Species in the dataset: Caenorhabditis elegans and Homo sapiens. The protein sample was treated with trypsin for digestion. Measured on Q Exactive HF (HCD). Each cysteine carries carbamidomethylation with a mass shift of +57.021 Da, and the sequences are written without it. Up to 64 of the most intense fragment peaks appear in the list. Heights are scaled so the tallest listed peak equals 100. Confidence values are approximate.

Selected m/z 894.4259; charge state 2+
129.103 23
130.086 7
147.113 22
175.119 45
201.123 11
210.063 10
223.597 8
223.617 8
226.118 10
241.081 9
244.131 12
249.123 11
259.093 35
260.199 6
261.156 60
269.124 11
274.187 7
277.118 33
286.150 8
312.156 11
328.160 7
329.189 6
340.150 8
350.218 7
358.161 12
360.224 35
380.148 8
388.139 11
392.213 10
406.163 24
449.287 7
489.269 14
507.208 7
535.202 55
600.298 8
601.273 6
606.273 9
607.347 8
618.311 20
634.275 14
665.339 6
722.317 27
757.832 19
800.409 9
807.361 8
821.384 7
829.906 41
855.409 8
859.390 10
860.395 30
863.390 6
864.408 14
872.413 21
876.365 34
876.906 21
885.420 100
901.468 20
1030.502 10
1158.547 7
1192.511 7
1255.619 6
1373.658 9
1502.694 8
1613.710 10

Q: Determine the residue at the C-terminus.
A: It is arginine (R).

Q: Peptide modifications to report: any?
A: None.

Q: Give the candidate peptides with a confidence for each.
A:
* ERETNQETFGHNAVR	secure

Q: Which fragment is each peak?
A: {"y1 +R": 175.119, "y2 +V": 274.187, "y7": 800.409, "y8 +T": 901.468, "y9 +E": 1030.502, "y10 +Q": 1158.547, "y12 +TN": 1373.658, "y13 +E": 1502.694, "y14^2 +R": 829.906, "b2 +ER": 286.150, "b10": 1192.511, "b12^2 +HN": 722.317, "b13^2 +A": 757.832, "b14 +V": 1613.710, "b14^2": 807.361, "y14-NH3^2": 821.384, "b2-NH3": 269.124, "precursor-H2O^2": 885.420}